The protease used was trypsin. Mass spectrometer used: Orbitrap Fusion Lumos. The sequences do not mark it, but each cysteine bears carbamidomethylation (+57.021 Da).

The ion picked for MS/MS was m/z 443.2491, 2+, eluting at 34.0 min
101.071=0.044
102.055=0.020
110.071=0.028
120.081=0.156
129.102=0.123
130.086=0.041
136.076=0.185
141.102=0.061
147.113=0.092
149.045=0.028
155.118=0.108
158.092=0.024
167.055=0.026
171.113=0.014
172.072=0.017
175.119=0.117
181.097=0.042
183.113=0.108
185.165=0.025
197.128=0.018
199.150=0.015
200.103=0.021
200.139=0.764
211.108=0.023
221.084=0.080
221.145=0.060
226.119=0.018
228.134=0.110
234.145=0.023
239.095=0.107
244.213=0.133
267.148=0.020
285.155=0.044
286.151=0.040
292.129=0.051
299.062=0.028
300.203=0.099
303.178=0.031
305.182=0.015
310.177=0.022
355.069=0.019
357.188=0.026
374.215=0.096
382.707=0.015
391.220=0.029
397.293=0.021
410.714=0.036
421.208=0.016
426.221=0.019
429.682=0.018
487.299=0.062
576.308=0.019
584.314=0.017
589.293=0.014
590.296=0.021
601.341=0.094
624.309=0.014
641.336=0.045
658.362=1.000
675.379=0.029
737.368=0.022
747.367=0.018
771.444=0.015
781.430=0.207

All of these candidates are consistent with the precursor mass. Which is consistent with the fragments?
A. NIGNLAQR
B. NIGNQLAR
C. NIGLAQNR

Option A. Matches (b and y ions) = 9 for A, 7 for B and 6 for C.

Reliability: very strong
Annotated peaks: y1 +R = 175.119, y2 +Q = 303.178, y3 +A = 374.215, y4 +L = 487.299, y5 +N = 601.341, y6 +G = 658.362, y7 +I = 771.444, b2 +NI = 228.134, b3 +G = 285.155, y1-NH3 = 158.092, y2-NH3 = 286.151, y3-NH3 = 357.188, y5-NH3 = 584.314, y6-NH3 = 641.336, b2-NH3 = 211.108, b3-H2O = 267.148, a2 = 200.139, int(IG) = 171.113, int(GN) = 172.072, int(AQ) = 200.103, imm. Q = 101.071